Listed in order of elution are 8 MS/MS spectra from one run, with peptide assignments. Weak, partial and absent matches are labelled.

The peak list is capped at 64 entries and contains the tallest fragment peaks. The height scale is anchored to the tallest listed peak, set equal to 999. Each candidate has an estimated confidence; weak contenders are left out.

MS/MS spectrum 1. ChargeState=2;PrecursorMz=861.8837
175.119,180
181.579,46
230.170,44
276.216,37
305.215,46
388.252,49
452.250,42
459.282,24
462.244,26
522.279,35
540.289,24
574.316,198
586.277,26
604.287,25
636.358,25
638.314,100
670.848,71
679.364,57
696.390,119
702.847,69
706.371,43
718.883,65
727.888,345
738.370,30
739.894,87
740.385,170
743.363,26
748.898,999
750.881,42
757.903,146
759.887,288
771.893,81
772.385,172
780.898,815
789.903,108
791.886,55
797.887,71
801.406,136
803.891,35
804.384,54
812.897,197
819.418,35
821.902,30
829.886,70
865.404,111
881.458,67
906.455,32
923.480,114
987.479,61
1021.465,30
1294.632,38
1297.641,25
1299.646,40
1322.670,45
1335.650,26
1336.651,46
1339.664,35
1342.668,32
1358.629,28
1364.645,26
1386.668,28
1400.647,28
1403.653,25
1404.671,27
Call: [TMTpro]-M[Oxidation]ADTGS[Phospho]PGM[Oxidation]QRR
P(correct): 0.75
Alternatives: [TMTpro]-M[Oxidation]ADT[Phospho]GSPGM[Oxidation]QRR (0.15)
The doubt is over which residue is modified.
Peak assignments, taking the likeliest candidate: 574.316 -> b3-CH4SO, 812.897 -> p-H3PO4++, 175.119 -> y1, 696.390 -> y6-CH4SO, 865.404 -> b6-H3PO4, 638.314 -> b3, 829.886 -> p-CH4SO++, 987.479 -> y9-H3PO4, 305.215 -> intact tag, 452.250 -> b1, 743.363 -> y6-NH3, 459.282 -> y3

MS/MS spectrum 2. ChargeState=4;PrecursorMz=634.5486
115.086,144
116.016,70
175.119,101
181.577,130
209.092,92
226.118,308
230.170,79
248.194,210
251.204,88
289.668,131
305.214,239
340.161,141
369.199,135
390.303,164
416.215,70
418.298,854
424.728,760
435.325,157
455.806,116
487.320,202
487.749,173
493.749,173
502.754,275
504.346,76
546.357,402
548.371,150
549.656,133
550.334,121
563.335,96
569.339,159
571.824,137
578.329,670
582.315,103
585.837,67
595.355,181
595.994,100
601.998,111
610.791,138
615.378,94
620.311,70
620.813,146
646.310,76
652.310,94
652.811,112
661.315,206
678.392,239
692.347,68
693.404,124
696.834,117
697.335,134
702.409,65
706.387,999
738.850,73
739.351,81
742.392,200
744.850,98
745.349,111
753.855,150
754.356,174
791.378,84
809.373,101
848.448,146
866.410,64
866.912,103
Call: [TMTpro]-LC[Carbamidomethyl]QPQNATTDSS[Phospho]PPREHGR
P(correct): 0.85
Alternatives: [TMTpro]-LC[Carbamidomethyl]QPQNATTDS[Phospho]SPPREHGR (0.10)
The doubt is over which residue is modified.
Peak assignments, taking the likeliest candidate: 706.387 -> b3, 418.298 -> b1, 424.728 -> y7++, 578.329 -> b2, 226.118 -> int QP, 502.754 -> y9-H3PO4++, 678.392 -> a3, 305.214 -> intact tag, 661.315 -> y12-H3PO4++, 754.356 -> y14-H3PO4++ isotope, 390.303 -> a1, 753.855 -> y14-H3PO4++, 848.448 -> y7, 340.161 -> int PQN, 610.791 -> y11-H3PO4++, 369.199 -> y3, 697.335 -> y13-H3PO4++ isotope, 550.334 -> a2, 696.834 -> y13-H3PO4++, 866.912 -> y16-H3PO4++ isotope, 175.119 -> y1, 416.215 -> y7-NH3++, 866.410 -> y16-H3PO4++

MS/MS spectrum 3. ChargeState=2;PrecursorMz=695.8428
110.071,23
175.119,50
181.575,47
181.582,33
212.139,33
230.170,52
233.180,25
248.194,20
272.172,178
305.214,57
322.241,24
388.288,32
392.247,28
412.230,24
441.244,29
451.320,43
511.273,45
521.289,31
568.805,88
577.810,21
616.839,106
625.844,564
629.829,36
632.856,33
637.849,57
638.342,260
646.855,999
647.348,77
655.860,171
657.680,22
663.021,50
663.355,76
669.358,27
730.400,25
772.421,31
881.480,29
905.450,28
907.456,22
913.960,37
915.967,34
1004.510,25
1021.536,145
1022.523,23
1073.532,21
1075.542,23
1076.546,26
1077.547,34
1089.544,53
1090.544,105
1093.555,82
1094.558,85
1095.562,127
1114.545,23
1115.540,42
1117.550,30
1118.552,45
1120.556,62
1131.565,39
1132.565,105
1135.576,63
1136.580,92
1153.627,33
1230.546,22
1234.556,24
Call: [TMTpro]-SEGFRAS[Phospho]PR
P(correct): 0.99
Alternatives: nothing close
Peak assignments: 646.855 -> p-H3PO4++, 272.172 -> y2, 1021.536 -> b7-H3PO4, 305.214 -> intact tag, 175.119 -> y1, 511.273 -> b7-H3PO4++, 521.289 -> b2, 772.421 -> y7-H3PO4, 881.480 -> b5, 441.244 -> b5++, 392.247 -> b1, 412.230 -> y4-H3PO4

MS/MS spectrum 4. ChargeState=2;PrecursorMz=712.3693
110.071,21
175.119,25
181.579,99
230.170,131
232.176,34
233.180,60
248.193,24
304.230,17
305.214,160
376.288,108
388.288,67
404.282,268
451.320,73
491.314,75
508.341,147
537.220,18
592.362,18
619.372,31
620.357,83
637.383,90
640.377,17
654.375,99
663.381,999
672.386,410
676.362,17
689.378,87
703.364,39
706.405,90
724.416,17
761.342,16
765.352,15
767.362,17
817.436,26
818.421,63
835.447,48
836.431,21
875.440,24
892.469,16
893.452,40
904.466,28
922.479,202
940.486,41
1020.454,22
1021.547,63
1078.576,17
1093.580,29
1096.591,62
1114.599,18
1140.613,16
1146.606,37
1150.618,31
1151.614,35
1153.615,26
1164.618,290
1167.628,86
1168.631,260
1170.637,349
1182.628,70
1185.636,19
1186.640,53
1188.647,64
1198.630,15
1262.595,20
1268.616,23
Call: [TMTpro]-VSES[Phospho]EGK[TMTpro]
P(correct): 0.99
Alternatives: nothing close
Peak assignments: 663.381 -> p-H3PO4++, 404.282 -> b1, 922.479 -> y6-H3PO4, 305.214 -> intact tag, 508.341 -> y2, 376.288 -> a1, 637.383 -> y3, 706.405 -> y4-H3PO4, 689.378 -> b4-H3PO4, 620.357 -> b3, 491.314 -> b2, 451.320 -> y1, 818.421 -> b5-H3PO4, 835.447 -> y5-H3PO4, 703.364 -> p-H2O++, 619.372 -> y3-H2O, 875.440 -> b6-H3PO4, 1020.454 -> y6, 592.362 -> a3

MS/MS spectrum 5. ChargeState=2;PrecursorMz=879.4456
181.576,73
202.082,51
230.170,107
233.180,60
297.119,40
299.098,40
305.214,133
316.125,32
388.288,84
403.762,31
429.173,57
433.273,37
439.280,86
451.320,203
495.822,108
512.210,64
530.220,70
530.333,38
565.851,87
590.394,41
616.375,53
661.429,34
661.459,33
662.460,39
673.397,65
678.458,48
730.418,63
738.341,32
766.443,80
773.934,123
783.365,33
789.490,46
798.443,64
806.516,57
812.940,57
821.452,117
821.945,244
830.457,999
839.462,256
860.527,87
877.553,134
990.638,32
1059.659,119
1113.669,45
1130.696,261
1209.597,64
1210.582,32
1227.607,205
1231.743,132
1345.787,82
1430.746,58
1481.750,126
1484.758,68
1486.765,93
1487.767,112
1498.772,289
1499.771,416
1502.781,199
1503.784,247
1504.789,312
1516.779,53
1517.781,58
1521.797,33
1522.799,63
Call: [Acetyl]-ASNNTAS[Phospho]IAQARK[TMTpro]
P(correct): 0.99
Alternatives: nothing close
Peak assignments: 830.457 -> p-H3PO4++, 1130.696 -> y8-H3PO4, 451.320 -> y1, 877.553 -> y5, 305.214 -> intact tag, 1231.743 -> y9-H3PO4, 773.934 -> y12-H3PO4++, 1059.659 -> y7-H3PO4, 495.822 -> y6++, 565.851 -> y8-H3PO4++, 860.527 -> y5-NH3, 1345.787 -> y10-H3PO4, 530.220 -> b5, 673.397 -> y10-H3PO4++, 512.210 -> b5-H2O, 1209.597 -> b12-H3PO4, 730.418 -> y11-H3PO4++, 429.173 -> b4, 806.516 -> y4, 616.375 -> y9-H3PO4++, 202.082 -> int SN, 678.458 -> y3, 789.490 -> y4-NH3, 590.394 -> y2-NH3, 297.119 -> b3-H2O, 530.333 -> y7-H3PO4++, 661.429 -> y3-NH3, 783.365 -> b8-H3PO4, 316.125 -> int SNN, 990.638 -> y6

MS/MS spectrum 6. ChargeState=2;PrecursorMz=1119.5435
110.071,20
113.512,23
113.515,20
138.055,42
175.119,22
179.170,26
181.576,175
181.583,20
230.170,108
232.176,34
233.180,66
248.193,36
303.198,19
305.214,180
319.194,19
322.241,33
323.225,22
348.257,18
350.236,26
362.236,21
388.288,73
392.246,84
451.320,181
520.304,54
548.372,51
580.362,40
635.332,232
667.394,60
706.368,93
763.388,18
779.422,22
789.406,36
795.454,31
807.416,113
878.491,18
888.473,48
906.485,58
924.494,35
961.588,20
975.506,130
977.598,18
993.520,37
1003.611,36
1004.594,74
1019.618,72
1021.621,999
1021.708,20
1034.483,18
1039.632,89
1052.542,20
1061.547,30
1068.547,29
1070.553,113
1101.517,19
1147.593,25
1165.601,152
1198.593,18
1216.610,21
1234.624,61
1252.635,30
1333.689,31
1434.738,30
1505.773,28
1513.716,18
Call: [TMTpro]-SQDATVS[Phospho]PGSEQSEK[TMTpro]
P(correct): 0.99
Alternatives: nothing close
Peak assignments: 635.332 -> b3, 451.320 -> y1, 305.214 -> intact tag, 1165.601 -> y8, 975.506 -> b7-H3PO4, 807.416 -> b5, 1070.553 -> p-H3PO4++, 706.368 -> b4, 392.246 -> b1, 1234.624 -> y9-H3PO4, 667.394 -> y3, 906.485 -> b6, 520.304 -> b2, 888.473 -> b6-H2O, 580.362 -> y2, 993.520 -> y6-H2O, 789.406 -> b5-H2O, 924.494 -> y5, 795.454 -> y4, 1333.689 -> y10-H3PO4, 1434.738 -> y11-H3PO4, 1068.547 -> y7, 1505.773 -> y12-H3PO4, 1147.593 -> y8-H2O, 779.422 -> a5, 1216.610 -> b10-H3PO4, 878.491 -> a6

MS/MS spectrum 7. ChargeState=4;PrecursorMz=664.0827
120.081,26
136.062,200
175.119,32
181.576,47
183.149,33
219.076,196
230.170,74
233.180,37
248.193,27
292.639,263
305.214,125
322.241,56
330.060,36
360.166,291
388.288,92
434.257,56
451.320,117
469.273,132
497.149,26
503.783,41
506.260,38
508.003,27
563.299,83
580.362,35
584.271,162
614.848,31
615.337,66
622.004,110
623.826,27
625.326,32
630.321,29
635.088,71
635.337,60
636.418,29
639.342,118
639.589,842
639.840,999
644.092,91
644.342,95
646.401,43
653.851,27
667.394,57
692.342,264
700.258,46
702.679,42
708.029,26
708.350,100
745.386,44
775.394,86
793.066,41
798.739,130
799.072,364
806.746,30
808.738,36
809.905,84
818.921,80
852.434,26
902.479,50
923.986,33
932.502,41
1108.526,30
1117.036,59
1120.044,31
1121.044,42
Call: [TMTpro]-EEEPIFTRQDS[Phospho]NRSEK[TMTpro]
P(correct): 0.98
Alternatives: nothing close
Peak assignments: 639.840 -> p-H3PO4++++ isotope, 639.589 -> p-H3PO4++++, 692.342 -> b3, 469.273 -> y5++, 305.214 -> intact tag, 451.320 -> y1, 775.394 -> b10++, 809.905 -> b11-H3PO4++, 563.299 -> b2, 667.394 -> y3, 434.257 -> b1, 902.479 -> b5, 503.783 -> y6-H3PO4++, 932.502 -> y13-H3PO4++, 580.362 -> y2, 625.326 -> y8-H3PO4++, 653.851 -> b8++, 120.081 -> F immonium

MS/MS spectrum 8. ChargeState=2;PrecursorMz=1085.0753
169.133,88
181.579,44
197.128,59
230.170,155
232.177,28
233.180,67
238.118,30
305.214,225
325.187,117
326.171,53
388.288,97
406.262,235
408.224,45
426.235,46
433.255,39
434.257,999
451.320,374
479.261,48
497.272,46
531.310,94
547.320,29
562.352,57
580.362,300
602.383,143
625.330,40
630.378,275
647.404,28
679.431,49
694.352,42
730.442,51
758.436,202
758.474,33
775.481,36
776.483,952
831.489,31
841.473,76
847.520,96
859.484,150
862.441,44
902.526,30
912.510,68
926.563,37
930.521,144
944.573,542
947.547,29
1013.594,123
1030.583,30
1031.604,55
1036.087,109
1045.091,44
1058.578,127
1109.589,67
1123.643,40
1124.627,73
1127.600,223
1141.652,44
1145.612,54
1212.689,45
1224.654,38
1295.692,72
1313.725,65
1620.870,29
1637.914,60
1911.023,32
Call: [TMTpro]-EPVQTAQS[Phospho]PAPVEK[TMTpro]
P(correct): 0.99
Alternatives: nothing close
Peak assignments: 434.257 -> b1, 776.483 -> y4, 944.573 -> y6, 451.320 -> y1, 580.362 -> y2, 630.378 -> b3, 406.262 -> a1, 305.214 -> intact tag, 1127.600 -> b8-H3PO4, 758.436 -> b4, 859.484 -> b5, 930.521 -> b6, 602.383 -> a3, 1058.578 -> b7, 1013.594 -> y7-H3PO4, 325.187 -> int PVQ, 1036.087 -> p-H3PO4++, 847.520 -> y5, 531.310 -> b2, 169.133 -> int PV-CO, 841.473 -> b5-H2O, 1295.692 -> b10-H3PO4, 912.510 -> b6-H2O, 1637.914 -> y13-H3PO4, 197.128 -> int PV, 562.352 -> y2-H2O, 326.171 -> int PVE, 730.442 -> a4, 679.431 -> y3, 497.272 -> int PVQTA, 426.235 -> int PVQT, 1212.689 -> y9-H3PO4, 1141.652 -> y8-H3PO4, 625.330 -> int PVQTAQ, 1224.654 -> b9-H3PO4, 926.563 -> y6-H2O, 758.474 -> y4-H2O, 831.489 -> a5, 1030.583 -> a7, 902.526 -> a6

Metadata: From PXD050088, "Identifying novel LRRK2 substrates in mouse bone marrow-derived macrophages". Species of origin: Mus musculus. Recorded for this sample: material: bone marrow-derived macrophages. The digest was prepared with trypsin. Fragmentation: HCD; instrument: Orbitrap Eclipse.